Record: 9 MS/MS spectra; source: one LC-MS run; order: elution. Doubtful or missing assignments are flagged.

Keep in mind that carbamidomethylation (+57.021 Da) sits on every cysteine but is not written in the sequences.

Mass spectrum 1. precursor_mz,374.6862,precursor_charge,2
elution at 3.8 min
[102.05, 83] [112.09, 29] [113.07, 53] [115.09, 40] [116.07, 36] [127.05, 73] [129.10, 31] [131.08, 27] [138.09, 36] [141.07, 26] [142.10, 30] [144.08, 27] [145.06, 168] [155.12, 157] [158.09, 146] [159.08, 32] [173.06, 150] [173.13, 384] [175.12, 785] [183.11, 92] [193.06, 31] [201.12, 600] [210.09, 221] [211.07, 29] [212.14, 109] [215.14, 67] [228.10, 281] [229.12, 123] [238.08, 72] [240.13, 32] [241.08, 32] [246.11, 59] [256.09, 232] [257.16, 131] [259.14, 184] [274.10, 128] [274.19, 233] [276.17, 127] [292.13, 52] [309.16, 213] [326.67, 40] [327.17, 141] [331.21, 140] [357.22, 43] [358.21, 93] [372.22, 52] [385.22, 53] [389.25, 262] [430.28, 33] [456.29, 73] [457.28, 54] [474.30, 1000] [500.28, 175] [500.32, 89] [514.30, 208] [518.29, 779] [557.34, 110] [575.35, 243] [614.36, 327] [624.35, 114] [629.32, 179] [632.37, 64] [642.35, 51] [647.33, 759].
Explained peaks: -
Top hit: no peptide assigned

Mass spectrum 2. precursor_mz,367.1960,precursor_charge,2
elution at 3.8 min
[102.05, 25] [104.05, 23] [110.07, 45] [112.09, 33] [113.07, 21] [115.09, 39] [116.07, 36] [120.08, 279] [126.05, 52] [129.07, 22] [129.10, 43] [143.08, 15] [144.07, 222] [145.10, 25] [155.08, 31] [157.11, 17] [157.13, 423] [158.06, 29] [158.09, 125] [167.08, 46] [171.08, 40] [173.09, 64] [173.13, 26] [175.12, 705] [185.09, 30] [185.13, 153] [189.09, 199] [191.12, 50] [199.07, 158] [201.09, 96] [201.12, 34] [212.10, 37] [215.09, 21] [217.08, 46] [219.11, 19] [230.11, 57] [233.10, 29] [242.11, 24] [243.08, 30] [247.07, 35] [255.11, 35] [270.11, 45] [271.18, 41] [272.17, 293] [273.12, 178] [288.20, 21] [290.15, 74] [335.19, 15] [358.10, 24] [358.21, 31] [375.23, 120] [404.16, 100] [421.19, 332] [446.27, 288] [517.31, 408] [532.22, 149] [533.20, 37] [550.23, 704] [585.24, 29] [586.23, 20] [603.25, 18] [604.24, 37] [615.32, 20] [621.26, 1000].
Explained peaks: 112.09: Imm-R-NH3, 157.11: y1-H2O, 158.09: y1-NH3, 175.12: y1, 189.09: a2, 199.07: b2-H2O, 212.10: int. AAS-H2O, 217.08: b2, 230.11: int. AAS, 270.11: b3-H2O, 271.18: y2-NH3, 288.20: y2, 358.21: y3-NH3, 375.23: y3, 446.27: y4, 517.31: y5
Top hit: DTAASLR [probable, 90%]

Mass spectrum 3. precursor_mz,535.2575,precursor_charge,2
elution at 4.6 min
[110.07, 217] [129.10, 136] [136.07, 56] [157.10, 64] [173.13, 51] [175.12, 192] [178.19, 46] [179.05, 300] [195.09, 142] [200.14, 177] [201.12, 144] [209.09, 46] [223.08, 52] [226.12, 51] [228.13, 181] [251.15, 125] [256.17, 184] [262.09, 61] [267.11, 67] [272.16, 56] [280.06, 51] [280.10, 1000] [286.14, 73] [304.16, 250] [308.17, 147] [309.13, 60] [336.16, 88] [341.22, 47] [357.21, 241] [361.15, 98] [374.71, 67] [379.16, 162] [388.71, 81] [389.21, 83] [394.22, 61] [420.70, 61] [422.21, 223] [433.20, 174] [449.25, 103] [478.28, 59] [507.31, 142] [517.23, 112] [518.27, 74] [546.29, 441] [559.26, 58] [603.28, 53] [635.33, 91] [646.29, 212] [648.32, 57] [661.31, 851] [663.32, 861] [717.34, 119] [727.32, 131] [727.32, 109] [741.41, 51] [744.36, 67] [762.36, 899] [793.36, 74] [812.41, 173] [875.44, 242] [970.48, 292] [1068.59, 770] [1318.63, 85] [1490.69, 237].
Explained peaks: -
Top hit: not identified

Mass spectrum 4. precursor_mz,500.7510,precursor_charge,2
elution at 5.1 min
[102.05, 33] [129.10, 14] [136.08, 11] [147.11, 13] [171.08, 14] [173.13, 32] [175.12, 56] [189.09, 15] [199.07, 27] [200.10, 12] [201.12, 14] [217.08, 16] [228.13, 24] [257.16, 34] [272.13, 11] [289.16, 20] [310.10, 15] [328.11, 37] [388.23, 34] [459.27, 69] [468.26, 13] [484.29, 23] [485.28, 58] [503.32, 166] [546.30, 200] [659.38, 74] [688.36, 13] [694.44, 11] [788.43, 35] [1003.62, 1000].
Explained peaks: -
Top hit: no confident match

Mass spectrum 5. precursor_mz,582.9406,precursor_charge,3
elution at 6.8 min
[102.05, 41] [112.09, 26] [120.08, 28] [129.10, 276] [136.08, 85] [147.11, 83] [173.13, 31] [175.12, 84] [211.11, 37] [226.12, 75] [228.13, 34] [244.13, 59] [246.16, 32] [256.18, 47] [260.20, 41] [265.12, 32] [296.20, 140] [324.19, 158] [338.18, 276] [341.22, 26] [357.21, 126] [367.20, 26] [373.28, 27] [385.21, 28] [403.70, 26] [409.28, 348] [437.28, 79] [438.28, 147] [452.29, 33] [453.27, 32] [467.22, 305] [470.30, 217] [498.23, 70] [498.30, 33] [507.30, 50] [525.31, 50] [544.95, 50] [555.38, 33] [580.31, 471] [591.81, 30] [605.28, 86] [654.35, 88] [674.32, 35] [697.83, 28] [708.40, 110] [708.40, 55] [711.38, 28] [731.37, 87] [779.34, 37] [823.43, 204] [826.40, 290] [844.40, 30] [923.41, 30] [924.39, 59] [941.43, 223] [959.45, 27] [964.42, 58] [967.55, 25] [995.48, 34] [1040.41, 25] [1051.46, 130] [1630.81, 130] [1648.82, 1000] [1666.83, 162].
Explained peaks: -
Top hit: none found

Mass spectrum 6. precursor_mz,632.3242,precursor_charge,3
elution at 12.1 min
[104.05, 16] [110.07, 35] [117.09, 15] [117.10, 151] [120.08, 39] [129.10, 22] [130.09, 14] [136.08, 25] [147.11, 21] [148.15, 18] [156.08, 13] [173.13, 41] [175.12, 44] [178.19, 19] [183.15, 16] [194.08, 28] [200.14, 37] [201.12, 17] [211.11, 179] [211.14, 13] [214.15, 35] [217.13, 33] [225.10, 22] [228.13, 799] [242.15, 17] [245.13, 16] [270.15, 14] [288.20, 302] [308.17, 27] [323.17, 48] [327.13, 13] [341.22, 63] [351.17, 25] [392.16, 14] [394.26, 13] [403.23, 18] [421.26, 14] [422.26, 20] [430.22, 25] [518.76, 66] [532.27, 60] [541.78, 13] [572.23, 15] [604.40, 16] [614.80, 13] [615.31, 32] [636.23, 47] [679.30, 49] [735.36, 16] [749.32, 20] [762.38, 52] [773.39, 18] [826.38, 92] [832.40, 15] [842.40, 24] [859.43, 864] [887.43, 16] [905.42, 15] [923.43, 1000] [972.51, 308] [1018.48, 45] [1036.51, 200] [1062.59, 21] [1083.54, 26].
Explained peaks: -
Top hit: no confident match

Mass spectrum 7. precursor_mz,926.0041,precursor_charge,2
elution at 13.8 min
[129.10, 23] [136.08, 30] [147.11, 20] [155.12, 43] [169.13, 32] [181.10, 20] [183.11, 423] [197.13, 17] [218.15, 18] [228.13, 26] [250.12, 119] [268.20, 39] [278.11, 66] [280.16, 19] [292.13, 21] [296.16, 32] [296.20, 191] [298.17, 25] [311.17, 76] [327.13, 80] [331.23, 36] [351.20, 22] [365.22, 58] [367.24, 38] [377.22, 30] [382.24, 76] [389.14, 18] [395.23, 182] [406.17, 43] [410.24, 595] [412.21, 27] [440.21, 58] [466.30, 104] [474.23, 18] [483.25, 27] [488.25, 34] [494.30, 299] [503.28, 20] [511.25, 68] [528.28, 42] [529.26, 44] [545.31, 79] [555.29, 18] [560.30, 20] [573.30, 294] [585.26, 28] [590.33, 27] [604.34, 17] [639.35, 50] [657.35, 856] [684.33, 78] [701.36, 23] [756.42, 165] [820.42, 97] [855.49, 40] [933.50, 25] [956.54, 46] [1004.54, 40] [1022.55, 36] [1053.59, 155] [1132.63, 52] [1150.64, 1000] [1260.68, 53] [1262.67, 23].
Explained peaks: -
Top hit: not identified

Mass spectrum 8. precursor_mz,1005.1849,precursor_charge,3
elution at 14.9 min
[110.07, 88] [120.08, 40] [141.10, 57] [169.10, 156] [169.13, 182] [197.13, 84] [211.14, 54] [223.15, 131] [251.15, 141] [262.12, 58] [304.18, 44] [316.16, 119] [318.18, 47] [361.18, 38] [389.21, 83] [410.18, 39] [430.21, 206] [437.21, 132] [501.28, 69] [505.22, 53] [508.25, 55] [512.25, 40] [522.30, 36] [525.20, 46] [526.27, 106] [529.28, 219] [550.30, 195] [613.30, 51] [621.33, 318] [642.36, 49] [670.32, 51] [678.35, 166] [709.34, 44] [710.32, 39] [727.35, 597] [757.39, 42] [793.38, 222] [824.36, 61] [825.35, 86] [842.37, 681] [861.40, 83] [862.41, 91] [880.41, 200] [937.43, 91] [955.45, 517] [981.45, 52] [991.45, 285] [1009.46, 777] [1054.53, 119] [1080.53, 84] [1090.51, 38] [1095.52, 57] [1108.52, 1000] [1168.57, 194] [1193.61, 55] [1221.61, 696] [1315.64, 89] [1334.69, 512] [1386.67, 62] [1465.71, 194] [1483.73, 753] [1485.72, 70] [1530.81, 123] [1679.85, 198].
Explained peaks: -
Top hit: unidentified

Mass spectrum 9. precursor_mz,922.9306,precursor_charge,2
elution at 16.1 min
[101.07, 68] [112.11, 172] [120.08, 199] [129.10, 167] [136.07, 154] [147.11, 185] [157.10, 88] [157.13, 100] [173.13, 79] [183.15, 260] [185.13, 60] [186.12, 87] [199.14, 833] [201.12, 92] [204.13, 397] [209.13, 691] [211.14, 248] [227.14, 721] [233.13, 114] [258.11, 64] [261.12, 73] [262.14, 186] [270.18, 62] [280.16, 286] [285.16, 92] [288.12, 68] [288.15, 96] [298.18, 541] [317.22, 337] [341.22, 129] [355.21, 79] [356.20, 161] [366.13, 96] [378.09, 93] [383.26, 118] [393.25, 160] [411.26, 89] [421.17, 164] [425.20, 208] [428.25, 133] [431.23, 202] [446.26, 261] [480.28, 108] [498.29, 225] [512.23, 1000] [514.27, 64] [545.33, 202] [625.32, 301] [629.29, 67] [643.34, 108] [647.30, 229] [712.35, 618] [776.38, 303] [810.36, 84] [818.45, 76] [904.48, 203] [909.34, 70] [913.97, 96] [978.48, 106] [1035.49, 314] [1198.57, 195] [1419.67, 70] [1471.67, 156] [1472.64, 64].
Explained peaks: -
Top hit: none found

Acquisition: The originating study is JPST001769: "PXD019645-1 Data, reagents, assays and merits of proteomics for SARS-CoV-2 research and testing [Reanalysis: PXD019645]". Protein cleavage by trypsin. Instrument: Orbitrap Fusion Lumos.